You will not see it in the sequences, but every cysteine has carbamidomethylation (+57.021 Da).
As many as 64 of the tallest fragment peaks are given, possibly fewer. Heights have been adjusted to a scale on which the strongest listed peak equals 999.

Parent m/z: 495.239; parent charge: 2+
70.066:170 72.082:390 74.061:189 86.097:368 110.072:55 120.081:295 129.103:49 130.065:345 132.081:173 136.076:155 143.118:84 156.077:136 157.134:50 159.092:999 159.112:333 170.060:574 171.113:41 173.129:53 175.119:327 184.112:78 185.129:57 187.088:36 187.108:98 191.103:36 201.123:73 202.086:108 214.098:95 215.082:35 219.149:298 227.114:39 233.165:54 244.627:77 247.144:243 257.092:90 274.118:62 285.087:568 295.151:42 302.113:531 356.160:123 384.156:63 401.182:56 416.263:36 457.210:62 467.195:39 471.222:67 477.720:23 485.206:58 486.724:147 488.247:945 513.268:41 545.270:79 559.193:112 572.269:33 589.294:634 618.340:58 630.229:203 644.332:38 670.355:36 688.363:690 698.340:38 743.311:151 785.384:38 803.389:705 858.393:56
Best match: WDVTPTDR
Match probability: 99%
Mods: none; Explained intensity: 52%; Cleavages seen: 5 of 7; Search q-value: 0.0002; From protein: TonB-dependent receptor (EHO51_13195, A0A3G8MAR3); Observed mass: 988.463 Da; Order not shown by the fragments: P5-D7
Fragment matches:
* 70.066 = immonium P
* 72.082 = immonium V
* 74.061 = immonium T
* 159.092 = immonium W
* 173.129 = int VT-CO
* 175.119 = y1
* 201.123 = int VT
* 244.627 = y4++
* 274.118 = a2
* 295.151 = y5++
* 302.113 = b2
* 401.182 = b3
* 471.222 = y4-NH3
* 486.724 = precursor-NH3++
* 488.247 = y4
* 572.269 = y5-NH3
* 589.294 = y5
* 670.355 = y6-H2O
* 688.363 = y6
* 785.384 = y7-H2O
* 803.389 = y7

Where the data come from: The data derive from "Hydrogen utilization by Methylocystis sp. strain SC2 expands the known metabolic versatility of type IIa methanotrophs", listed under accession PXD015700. The biological source of the sample is Methylocystis hydrogenophila. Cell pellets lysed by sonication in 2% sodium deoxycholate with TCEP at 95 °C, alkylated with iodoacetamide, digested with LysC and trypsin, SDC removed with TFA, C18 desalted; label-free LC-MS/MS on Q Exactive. Experimental condition: strain: SC2; material: cells. Proteolytic enzyme: trypsin. The mass spectrometer used for acquisition was Q Exactive.